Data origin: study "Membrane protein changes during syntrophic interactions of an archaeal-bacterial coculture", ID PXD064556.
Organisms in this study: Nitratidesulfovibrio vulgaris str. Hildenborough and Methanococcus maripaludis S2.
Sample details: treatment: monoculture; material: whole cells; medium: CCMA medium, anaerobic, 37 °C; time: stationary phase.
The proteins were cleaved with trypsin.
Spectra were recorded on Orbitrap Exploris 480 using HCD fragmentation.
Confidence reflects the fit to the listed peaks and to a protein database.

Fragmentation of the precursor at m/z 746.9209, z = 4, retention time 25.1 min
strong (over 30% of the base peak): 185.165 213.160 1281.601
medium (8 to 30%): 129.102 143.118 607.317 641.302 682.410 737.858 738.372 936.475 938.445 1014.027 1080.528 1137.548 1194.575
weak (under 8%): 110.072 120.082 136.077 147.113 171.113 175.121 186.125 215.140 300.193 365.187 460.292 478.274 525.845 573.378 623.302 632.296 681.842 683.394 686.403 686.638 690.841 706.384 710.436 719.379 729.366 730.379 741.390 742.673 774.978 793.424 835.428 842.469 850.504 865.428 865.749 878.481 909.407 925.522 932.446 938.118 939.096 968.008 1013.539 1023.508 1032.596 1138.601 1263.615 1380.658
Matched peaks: 110.072: immonium H, 175.121: y1, 215.140: a2, 460.292: y4, 525.845: y9^2, 573.378: y5, 607.317: b18^3, 682.410: y12^2, 710.436: y6, 738.372: b15-H2O^2, 742.673: precursor-NH3^4, 774.978: y14^2, 842.469: b24^3, 925.522: y17^2, 968.008: b19^2, 1032.596: y19^2
Ranked matches:
- LEGHGKVSITLDDAGKPTDVKLHITALR (prob. 85%)
- other (prob. 15%)
PTMs: none; Chemical formula: C131H222N38O41; Mass error: +3.0 ppm; Intensity explained: 16%; Bonds covered: 10 of 27; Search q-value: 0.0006; Measured neutral mass: 2983.654 Da; Order not fixed by the main ion series: L1-I9, T10-L11, D12-A14, G15-K16, P17-T18, V20-L22, T25-L27
Looks chimeric with: IVSGGGSTEVELSMK [z=2] - 147.113: y1, 213.160: b2, 300.193: b3, 365.187: y3, 478.274: y4, 706.384: y6, 835.428: y7, 936.475: y8, 1023.508: y9, 1080.528: y10, 1137.548: y11, 1194.575: y12